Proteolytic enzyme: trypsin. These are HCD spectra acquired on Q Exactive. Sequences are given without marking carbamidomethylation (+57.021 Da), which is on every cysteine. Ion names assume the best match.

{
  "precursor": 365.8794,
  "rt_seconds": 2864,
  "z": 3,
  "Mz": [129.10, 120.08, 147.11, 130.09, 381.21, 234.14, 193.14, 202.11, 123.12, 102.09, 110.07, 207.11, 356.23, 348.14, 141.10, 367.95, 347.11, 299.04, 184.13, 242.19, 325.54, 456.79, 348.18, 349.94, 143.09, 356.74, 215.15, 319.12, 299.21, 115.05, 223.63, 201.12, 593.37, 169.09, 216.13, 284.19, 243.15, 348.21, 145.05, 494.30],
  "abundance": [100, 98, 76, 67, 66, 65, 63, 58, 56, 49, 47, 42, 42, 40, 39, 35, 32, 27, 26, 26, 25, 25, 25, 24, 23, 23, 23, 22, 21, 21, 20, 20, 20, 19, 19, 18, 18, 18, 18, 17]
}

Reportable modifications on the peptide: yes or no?
Yes, it carries a diglycine remnant of ubiquitin on K1 and oxidation on M3.

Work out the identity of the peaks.
y1 +K: 147.11
y2 +S: 234.14
y3 +F: 381.21
y4 +I: 494.30
y5 +V: 593.37
b2 +K(gg)L: 356.23
y1-18: 129.10
y1-17: 130.09
y2-18: 216.13
a1: 215.15
Imm-F: 120.08

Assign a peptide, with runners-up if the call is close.
K(gg)LM(ox)VIFSK, 99%

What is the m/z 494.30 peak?
Peak m/z 494.30 -> y4: the last 4 residues (IFSK), charge 1+.

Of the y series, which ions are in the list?
y1, y2, y3, y4 and y5.

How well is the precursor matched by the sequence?
m/z (calc) = 365.8792; error = +0.5 ppm.

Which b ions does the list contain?
b2.